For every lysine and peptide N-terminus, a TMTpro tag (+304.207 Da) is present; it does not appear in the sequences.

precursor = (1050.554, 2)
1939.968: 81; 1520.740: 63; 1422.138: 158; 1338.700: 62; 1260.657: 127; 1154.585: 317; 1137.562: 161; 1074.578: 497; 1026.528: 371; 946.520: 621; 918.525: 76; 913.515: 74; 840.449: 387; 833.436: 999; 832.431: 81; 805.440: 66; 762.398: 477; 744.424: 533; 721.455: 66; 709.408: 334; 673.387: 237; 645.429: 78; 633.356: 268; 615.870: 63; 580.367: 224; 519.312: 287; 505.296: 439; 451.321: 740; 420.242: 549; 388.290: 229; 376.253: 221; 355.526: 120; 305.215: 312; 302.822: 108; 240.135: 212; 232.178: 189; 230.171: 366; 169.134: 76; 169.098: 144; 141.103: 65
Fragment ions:
833.436: b5
451.321: y1
946.520: b6
420.242: b1
1074.578: b7
762.398: b4
840.449: y4
1026.528: y5
709.408: y3
1154.585: y6
305.215: cleaved tag
519.312: b2
633.356: b3
580.367: y2
1137.562: y6-NH3
1260.657: b8
832.431: y11-NH3(2+)
918.525: a6
805.440: a5
1520.740: b10
1338.700: y8
Likeliest peptide: DVNEAIQWMEEK
Conf.: near certain
Formula: C80[13C]14H148N18[15N]4O29S
Intensity explained: 67%
Cleavages seen: 11 of 11
Protein match: Spectrin alpha chain, erythrocytic 1 (Spta1, P08032)
Residues: 270-281
Observed mass: 2099.093 Da
Order not shown by the fragments: none

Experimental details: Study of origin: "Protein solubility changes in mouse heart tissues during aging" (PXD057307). Species of origin: Mus musculus. Sample details: material: heart tissue; fraction: 31. The peptides result from digestion with trypsin. Note that the data were acquired on Q Exactive HF with HCD fragmentation.